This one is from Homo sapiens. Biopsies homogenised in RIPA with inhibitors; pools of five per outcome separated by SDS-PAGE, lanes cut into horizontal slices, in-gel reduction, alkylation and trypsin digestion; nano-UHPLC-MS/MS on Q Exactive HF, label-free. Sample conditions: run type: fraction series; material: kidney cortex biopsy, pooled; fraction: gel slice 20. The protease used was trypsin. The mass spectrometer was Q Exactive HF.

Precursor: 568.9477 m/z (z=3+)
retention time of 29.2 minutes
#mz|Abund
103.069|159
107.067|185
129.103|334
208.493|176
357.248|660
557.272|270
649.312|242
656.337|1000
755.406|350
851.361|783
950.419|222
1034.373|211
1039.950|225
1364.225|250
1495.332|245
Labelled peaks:
ion	m/z
y5	649.312
y7	851.361
y8	950.419
b5	557.272
b6	656.337
b7	755.406
y1-H2O	129.103
Leading candidate: GRVEDVVVSDEC(cam)RGK
Confidence in the match: fairly high, 90%
Next best: none found
Elemental formula: C68H117N23O26S
Calculated monoisotopic mass: 1703.8261 Da
Mass error: -2.8 ppm
Protein: Glucosamine 6-phosphate N-acetyltransferase (GNPNAT1, Q96EK6)
Protein positions: 117-131
Residues whose order the peaks leave open: G1-D5, S9-D10, E11-K15